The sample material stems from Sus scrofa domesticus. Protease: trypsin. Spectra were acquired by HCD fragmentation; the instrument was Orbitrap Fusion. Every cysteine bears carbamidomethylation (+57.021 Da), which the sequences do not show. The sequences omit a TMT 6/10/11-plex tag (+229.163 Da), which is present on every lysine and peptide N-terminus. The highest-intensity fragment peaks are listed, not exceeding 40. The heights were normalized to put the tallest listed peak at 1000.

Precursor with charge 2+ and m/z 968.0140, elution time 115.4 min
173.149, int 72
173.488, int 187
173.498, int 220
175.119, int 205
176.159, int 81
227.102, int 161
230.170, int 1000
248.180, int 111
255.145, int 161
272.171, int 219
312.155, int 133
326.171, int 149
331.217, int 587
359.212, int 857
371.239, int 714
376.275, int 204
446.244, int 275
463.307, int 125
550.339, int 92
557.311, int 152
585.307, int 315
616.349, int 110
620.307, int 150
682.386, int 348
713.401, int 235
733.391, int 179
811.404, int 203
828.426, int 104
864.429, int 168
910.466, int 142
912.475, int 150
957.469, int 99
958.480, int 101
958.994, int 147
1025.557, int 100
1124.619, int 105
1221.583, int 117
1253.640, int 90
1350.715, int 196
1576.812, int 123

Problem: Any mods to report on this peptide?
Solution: Nope.

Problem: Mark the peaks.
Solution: tag ion at 230.170; b1 at 359.212; y3 at 371.239; a1 at 331.217; y6 at 682.386; b3 at 585.307; y2 at 272.171; y1 at 175.119; b5 at 811.404; y2-NH3 at 255.145; internal-PE at 227.102; a3 at 557.311; y8 at 912.475; internal-PEV at 326.171; b6 at 910.466; internal-PVD at 312.155; y14 at 1576.812; y9 at 1025.557; b9 at 1253.640

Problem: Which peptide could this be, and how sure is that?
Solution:
1. EPEPEVITEPVDVPR [very high]
Another precursor seems to contribute: TDSSLMLEDYSSK (2+), giving y1 at 376.275; b2 at 446.244; y2 at 463.307; y3 at 550.339; b4 at 620.307; y4 at 713.401; b5 at 733.391; y5 at 828.426; b6 at 864.429; y6 at 957.469; b9 at 1221.583